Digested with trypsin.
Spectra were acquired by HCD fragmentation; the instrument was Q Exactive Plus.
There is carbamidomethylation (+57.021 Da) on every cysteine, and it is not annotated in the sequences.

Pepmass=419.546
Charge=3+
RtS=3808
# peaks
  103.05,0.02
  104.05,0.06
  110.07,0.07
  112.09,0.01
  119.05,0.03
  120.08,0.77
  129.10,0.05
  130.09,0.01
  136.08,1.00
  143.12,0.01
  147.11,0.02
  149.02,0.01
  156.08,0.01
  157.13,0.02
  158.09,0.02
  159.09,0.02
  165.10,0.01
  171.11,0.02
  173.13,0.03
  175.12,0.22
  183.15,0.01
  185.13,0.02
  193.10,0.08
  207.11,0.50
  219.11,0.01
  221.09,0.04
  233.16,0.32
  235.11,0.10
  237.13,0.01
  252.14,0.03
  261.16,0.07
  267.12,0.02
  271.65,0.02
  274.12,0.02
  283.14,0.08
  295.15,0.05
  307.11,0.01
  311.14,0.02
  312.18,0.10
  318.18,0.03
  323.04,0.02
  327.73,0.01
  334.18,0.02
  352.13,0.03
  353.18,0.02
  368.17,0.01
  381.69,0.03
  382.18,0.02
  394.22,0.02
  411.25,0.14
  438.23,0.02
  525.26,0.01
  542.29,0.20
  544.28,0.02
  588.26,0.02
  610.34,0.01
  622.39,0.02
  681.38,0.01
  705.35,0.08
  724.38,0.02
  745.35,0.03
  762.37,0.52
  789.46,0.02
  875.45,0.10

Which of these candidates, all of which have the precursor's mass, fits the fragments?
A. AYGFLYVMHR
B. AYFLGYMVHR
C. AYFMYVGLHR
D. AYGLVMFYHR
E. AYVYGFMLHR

B, which is AYFLGYMVHR.

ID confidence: 0.99
Annotation:
- 104.05: imm(M)
- 110.07: imm(H)
- 112.09: imm(R-NH3)
- 120.08: imm(F)
- 136.08: imm(Y)
- 143.12: int. LG-CO
- 158.09: y1-NH3
- 171.11: int. LG
- 175.12: y1
- 193.10: int. GY-CO
- 207.11: a2
- 221.09: int. GY
- 233.16: int. FL-CO
- 235.11: b2
- 237.13: int. VH
- 261.16: int. FL
- 271.65: y4++
- 283.14: int. YF-CO
- 295.15: y2-NH3
- 311.14: int. YF
- 312.18: y2
- 318.18: int. FLG
- 334.18: int. LGY
- 352.13: int. GYM
- 353.18: y5++
- 368.17: int. MVH
- 381.69: y6++
- 394.22: y3-NH3
- 411.25: y3
- 438.23: y7++
- 525.26: y4-NH3
- 542.29: y4
- 705.35: y5
- 745.35: y6-NH3
- 762.37: y6
- 875.45: y7